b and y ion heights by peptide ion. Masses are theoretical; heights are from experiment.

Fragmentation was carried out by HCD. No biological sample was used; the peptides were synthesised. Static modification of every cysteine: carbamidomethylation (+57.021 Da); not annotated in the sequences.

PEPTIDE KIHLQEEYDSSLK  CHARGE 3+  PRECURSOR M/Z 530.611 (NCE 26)
147.113 : 243 (y1), 242.186 : 51 (b2), 246.668 : 64 (b4++),
260.197 : 77 (y2), 310.698 : 256 (b5++), 347.229 : 90 (y3),
356.679 : 179 (y6++), 375.219 : 384 (b6++), 379.245 : 269 (b3),
434.261 : 410 (y4), 439.740 : 615 (b7++), 492.329 : 205 (b4),
521.272 : 269 (b8++), 549.288 : 717 (y5), 549.751 : 90 (y9++),
578.785 : 230 (b9++), 606.293 : 141 (y10++), 620.388 : 115 (b5),
622.301 : 51 (b10++), 665.817 : 77 (b11++), 674.823 : 269 (y11++),
712.351 : 999 (y6), 722.359 : 38 (b12++), 731.365 : 205 (y12++),
749.430 : 102 (b6), 841.394 : 435 (y7), 878.473 : 166 (b7),
970.436 : 577 (y8), 1041.536 : 38 (b8), 1098.495 : 26 (y9),
1211.579 : 26 (y10)

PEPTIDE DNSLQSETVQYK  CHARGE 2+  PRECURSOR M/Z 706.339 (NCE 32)
147.113 : 114 (y1), 230.077 : 749 (b2), 310.176 : 323 (y2),
317.109 : 635 (b3), 430.193 : 83 (b4), 438.235 : 354 (y3),
491.746 : 21 (y8++), 537.303 : 187 (y4), 548.288 : 10 (y9++),
558.252 : 31 (b5), 638.351 : 270 (y5), 645.284 : 21 (b6),
767.393 : 219 (y6), 854.425 : 999 (y7), 982.484 : 666 (y8),
1095.568 : 229 (y9), 1182.600 : 156 (y10)

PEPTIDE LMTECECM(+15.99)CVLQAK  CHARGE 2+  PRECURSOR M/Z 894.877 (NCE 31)
147.113 : 260 (y1), 218.150 : 909 (y2), 245.132 : 599 (b2),
346.208 : 599 (y3), 459.293 : 999 (y4), 558.361 : 160 (y5),
657.769 : 250 (y10++), 718.392 : 290 (y6), 772.814 : 60 (y12++),
838.334 : 50 (y13++), 865.427 : 280 (y7), 1025.458 : 629 (y8),
1154.500 : 480 (y9), 1314.531 : 659 (y10), 1443.573 : 250 (y11),
1544.621 : 270 (y12)

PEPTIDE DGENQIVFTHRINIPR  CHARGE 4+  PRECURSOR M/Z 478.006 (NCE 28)
173.056 : 100 (b2), 175.119 : 60 (y1), 272.172 : 40 (y2),
302.098 : 60 (b3), 336.202 : 30 (y8+++), 384.746 : 20 (y6++),
385.224 : 120 (y9+++), 416.141 : 40 (b4), 418.247 : 160 (y10+++),
453.275 : 140 (y7++), 455.942 : 120 (y11+++), 498.628 : 30 (y12+++),
499.299 : 30 (y4), 503.799 : 270 (y8++), 536.642 : 220 (y13+++),
544.200 : 150 (b5), 577.333 : 999 (y9++), 579.657 : 70 (y14+++),
598.664 : 60 (y15+++), 626.867 : 729 (y10++), 657.284 : 60 (b6),
683.409 : 220 (y11++), 747.439 : 40 (y12++)

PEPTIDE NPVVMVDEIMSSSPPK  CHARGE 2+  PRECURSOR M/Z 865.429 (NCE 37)
147.113 : 60 (y1), 212.103 : 260 (b2), 244.166 : 270 (y2),
311.171 : 599 (b3), 341.218 : 999 (y3), 410.240 : 210 (b4),
428.250 : 150 (y4), 515.282 : 60 (y5), 541.280 : 40 (b5),
602.314 : 100 (y6), 733.355 : 110 (y7), 846.439 : 50 (y8),
884.418 : 30 (b8), 975.482 : 50 (y9), 1090.509 : 110 (y10),
1189.577 : 60 (y11), 1320.617 : 120 (y12), 1419.686 : 90 (y13)

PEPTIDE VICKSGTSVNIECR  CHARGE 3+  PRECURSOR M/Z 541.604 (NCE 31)
175.119 : 80 (y1), 213.160 : 250 (b2), 335.150 : 290 (y2),
346.163 : 20 (y5++), 373.190 : 70 (b3), 395.697 : 10 (y6++),
417.213 : 30 (b8++), 464.192 : 629 (y3), 466.747 : 10 (b9++),
523.769 : 20 (b10++), 577.276 : 410 (y4), 580.311 : 10 (b11++),
588.317 : 10 (b5), 625.812 : 110 (y11++), 645.339 : 20 (b6),
691.319 : 999 (y5), 705.827 : 529 (y12++), 746.387 : 40 (b7),
762.369 : 120 (y13++), 790.388 : 90 (y6), 833.419 : 160 (b8),
877.420 : 70 (y7), 932.487 : 40 (b9), 978.467 : 20 (y8),
1035.489 : 70 (y9), 1046.530 : 60 (b10), 1122.521 : 180 (y10)

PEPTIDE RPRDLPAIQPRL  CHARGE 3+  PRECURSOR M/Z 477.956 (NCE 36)
132.102 : 60 (y1), 205.635 : 30 (b3++), 254.161 : 70 (b2),
263.148 : 999 (b4++), 319.690 : 110 (b5++), 385.256 : 200 (y3),
397.748 : 40 (y7++), 403.735 : 140 (b7++), 460.277 : 100 (b8++),
513.314 : 250 (y4), 524.307 : 190 (b9++), 572.833 : 40 (b10++),
626.398 : 200 (y5), 638.373 : 130 (b5), 697.436 : 160 (y6),
794.488 : 420 (y7), 806.463 : 30 (b7), 907.572 : 220 (y8),
919.547 : 30 (b8), 1022.599 : 30 (y9)

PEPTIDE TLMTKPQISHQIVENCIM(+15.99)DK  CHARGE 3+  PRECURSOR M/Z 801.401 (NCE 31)
147.113 : 125 (y1), 215.139 : 974 (b2), 262.140 : 175 (y2),
346.180 : 200 (b3), 409.175 : 275 (y3), 447.227 : 175 (b4),
522.259 : 75 (y4), 569.308 : 125 (b10++), 575.322 : 75 (b5),
633.337 : 624 (b11++), 682.290 : 75 (y5), 689.879 : 275 (b12++),
701.826 : 100 (y11++), 739.413 : 50 (b13++), 745.342 : 100 (y12++),
796.333 : 225 (y6), 801.884 : 475 (y13++), 803.935 : 50 (b14++),
913.518 : 50 (b8), 914.440 : 999 (y15++), 925.375 : 350 (y7),
940.971 : 75 (b16++), 978.487 : 225 (y16++), 997.514 : 225 (b17++),
1000.550 : 125 (b9), 1024.444 : 524 (y8), 1029.011 : 300 (y17++),
1094.532 : 450 (y18++), 1137.528 : 425 (y9), 1265.586 : 200 (y10),
1402.645 : 75 (y11), 1489.677 : 75 (y12)

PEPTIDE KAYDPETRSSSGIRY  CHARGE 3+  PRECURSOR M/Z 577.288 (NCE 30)
182.081 : 20 (y1), 200.139 : 30 (b2), 363.203 : 20 (b3),
478.230 : 160 (b4), 513.770 : 200 (y9++), 626.818 : 999 (y11++),
684.331 : 100 (y12++), 704.325 : 40 (b6), 765.863 : 370 (y13++),
769.384 : 10 (y7), 801.381 : 519 (y14++)

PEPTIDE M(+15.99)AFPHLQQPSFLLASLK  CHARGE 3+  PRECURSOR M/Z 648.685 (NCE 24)
147.113 : 48 (y1), 219.080 : 361 (b2), 260.197 : 24 (y2),
347.229 : 84 (y3), 357.176 : 24 (b6++), 366.148 : 277 (b3),
396.255 : 24 (y7++), 418.266 : 120 (y4), 421.205 : 180 (b7++),
485.234 : 493 (b8++), 488.297 : 806 (y9++), 531.350 : 241 (y5),
533.761 : 24 (b9++), 552.327 : 24 (y10++), 577.277 : 84 (b10++),
600.260 : 72 (b5), 616.356 : 24 (y11++), 644.434 : 265 (y6),
650.811 : 24 (b11++), 672.898 : 24 (y12++), 707.353 : 36 (b12++),
713.344 : 60 (b6), 741.427 : 132 (y13++), 763.895 : 12 (b13++),
789.954 : 433 (y14++), 791.503 : 277 (y7), 841.403 : 265 (b7),
863.488 : 325 (y15++), 878.535 : 193 (y8), 899.007 : 132 (y16++),
969.461 : 325 (b8), 975.587 : 999 (y9), 1103.646 : 84 (y10),
1231.704 : 24 (y11)